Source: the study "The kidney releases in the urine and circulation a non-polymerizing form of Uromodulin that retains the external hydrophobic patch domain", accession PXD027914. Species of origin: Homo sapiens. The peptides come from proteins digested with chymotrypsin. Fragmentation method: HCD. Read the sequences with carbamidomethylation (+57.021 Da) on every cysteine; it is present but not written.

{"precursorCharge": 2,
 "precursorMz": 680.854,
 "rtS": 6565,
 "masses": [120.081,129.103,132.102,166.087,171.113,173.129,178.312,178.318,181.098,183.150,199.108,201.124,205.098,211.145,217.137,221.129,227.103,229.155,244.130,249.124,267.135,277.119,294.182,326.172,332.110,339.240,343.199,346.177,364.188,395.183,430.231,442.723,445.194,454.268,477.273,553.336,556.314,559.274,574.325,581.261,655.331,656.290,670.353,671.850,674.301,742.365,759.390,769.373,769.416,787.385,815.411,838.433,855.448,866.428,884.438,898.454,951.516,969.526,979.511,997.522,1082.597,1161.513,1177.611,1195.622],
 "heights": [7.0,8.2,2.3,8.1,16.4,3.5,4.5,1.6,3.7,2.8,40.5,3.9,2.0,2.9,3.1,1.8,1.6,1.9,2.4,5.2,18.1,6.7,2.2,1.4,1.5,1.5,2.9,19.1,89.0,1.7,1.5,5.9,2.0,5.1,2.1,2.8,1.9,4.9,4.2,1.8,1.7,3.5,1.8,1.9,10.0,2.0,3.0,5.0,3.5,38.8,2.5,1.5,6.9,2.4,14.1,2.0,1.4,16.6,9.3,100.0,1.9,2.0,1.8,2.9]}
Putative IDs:
* KN(+0.98)VSEDLPLPTF 0.99
Chemical formula: C62H97N13O21; Backbone bonds with an ion: 10 of 11; Measured neutral mass: 1359.693 Da; Order not shown by the fragments: K1-N2
Explained peaks:
- b9, 997.52
- y3, 364.19
- internal-PT, 199.11
- b7, 787.39
- y3-18, 346.18
- y2, 267.14
- a9, 969.53
- internal-PT-28, 171.11
- b8, 884.44
- b6, 674.30
- b9-18, 979.51
- y1, 166.09
- immonium F, 120.08
- b8^2+, 442.72
- y2-18, 249.12
- b7-18, 769.37
- b5, 559.27
- y5, 574.33
- internal-PT-18, 181.10
- b6-18, 656.29
- a7, 759.39
- b3, 343.20
- internal-LP, 211.15
- b11, 1195.62
- internal-LP-28, 183.15
- b8-18, 866.43
- b2, 244.13
- y4, 477.27
- internal-SEDL, 445.19
- y5-18, 556.31
- precursor-18^2+, 671.85
- b11-18, 1177.61
- b2-17, 227.10
- internal-SED, 332.11
- b4, 430.23
- b3-17, 326.17